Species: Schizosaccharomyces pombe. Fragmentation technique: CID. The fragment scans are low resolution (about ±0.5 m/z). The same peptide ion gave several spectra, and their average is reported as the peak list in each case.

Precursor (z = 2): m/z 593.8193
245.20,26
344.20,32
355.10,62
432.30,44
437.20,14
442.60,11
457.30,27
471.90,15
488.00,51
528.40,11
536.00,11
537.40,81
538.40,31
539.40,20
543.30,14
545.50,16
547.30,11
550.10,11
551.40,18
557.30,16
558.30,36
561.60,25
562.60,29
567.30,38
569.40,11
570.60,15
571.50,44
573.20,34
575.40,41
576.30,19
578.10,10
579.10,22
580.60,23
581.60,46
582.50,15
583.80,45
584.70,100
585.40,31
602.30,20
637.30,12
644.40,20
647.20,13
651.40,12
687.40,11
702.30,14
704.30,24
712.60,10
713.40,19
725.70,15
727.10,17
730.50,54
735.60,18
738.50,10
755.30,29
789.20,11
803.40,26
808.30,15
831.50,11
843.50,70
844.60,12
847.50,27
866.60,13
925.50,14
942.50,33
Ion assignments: {"245.20": "b2 or y2-NH3", "344.20": "b3", "432.30": "y4", "457.30": "b4", "471.90": "y9^2", "528.40": "y5-NH3", "545.50": "y5", "567.30": "b5-H2O", "584.70": "precursor-H2O^2", "602.30": "y6", "713.40": "y7-NH3", "730.50": "y7", "843.50": "y8", "844.60": "y8 M+1", "925.50": "b9", "942.50": "y9"}
Possible sequences: {"DEVLQGLGLDK": "99%"}
Modifications: none | Calculated mass: 1185.6241 Da | Share of listed intensity explained: 32% | From protein: 25S rRNA (cytosine-C(5))-methyltransferase rcm1 (rcm1, O14039) | Organism: Schizosaccharomyces pombe | Stretches of unproven order: D1-E2, G8-L9, D10-K11